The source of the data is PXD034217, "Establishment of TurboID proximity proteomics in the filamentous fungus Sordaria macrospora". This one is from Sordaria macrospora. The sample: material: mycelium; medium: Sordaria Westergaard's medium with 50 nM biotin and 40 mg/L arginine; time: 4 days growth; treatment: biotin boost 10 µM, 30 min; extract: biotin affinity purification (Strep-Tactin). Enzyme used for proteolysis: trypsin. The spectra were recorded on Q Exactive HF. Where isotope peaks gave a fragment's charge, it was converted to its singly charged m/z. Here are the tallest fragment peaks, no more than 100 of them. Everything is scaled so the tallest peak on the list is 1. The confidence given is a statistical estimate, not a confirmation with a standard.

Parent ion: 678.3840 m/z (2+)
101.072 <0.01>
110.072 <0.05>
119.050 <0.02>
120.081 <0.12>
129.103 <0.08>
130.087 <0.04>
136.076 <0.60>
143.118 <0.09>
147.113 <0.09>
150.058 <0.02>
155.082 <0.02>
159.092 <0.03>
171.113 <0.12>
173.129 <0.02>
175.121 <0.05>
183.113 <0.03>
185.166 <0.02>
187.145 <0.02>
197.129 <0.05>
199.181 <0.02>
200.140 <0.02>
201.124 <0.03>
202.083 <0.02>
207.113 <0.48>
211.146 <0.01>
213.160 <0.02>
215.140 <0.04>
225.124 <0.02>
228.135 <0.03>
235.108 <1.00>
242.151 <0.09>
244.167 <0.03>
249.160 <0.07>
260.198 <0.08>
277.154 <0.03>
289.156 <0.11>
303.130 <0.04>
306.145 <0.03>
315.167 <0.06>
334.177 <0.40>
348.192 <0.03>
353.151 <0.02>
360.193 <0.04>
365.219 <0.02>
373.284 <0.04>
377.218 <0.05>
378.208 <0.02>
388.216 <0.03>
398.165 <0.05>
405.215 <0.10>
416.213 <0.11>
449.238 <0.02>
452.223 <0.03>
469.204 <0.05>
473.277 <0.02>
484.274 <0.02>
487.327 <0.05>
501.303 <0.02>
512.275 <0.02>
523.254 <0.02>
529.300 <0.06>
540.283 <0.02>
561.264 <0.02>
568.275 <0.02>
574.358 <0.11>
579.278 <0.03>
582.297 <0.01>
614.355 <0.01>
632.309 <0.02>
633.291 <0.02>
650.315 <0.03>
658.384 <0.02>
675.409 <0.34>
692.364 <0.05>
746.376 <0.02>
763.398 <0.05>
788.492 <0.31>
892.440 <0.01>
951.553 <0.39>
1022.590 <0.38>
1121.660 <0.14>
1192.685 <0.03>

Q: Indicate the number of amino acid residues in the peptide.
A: Residue count: 12.

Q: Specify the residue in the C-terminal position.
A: Lysine, K.

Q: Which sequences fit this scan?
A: YAVAYITSNILK (0.99)

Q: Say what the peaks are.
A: 235.108 b2; 136.076 immonium Y; 207.113 a2; 334.177 b3; 951.553 y8; 1022.590 y9; 675.409 y6; 788.492 y7; 1121.660 y10; 171.113 internal AV; 574.358 y5; 416.213 internal ITSN; 405.215 b4; 143.118 internal AV-CO; 147.113 y1; 242.151 internal AVA; 260.198 y2; 129.103 y1-H2O; 249.160 internal YI-CO; 315.167 internal SNI; 487.327 y4; 197.129 internal IT-H2O; 377.218 a4; 130.087 y1-NH3; 303.130 internal TSN; 373.284 y3; 215.140 internal IT; 277.154 internal YI; 228.135 internal NI; 348.192 internal AYI; 449.238 internal AYIT; 200.140 internal NI-CO; 540.283 a5; 568.275 b5; 202.083 internal SN; 187.145 internal IT-CO; 658.384 y6-NH3

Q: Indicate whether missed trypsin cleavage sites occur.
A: Count: 0.

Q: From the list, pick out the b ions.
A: b2, b3, b4 and b5.